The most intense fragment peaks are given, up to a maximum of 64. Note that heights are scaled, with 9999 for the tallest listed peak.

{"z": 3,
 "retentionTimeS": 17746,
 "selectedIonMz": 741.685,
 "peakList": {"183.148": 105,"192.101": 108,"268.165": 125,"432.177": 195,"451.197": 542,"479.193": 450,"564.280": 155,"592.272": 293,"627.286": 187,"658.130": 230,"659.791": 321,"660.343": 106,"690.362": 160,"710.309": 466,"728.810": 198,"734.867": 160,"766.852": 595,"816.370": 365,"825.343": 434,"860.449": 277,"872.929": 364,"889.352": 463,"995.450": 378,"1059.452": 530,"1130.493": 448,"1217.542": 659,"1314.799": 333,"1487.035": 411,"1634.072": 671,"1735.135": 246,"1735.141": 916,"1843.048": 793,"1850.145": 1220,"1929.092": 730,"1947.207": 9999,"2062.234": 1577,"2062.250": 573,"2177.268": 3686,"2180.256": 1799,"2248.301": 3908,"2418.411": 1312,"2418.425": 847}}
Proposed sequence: (-17.03)-QFGYIVLTTSAGIM(+15.99)DHDEAR
ID confidence: fairly high
Chemical formula: C97H147N25O33S | Theoretical neutral mass: 2222.0314 Da | Explained intensity: 16% | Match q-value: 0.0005 | Measured neutral mass: 2222.033 Da
Ion assignments: 451.197: a4+, 479.193: b4+, 564.280: a5+, 592.272: b5+, 627.286: y5+, 659.791: y12++, 710.309: y13++, 766.852: y14++, 872.929: y16++, 889.352: y7+, 995.450: y9-CH4SO+, 1059.452: y9+, 1130.493: y10+, 1217.542: y11+

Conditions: Origin (species): Physcomitrium patens. Cleaved with trypsin. The measurements were made on LTQ Orbitrap Velos.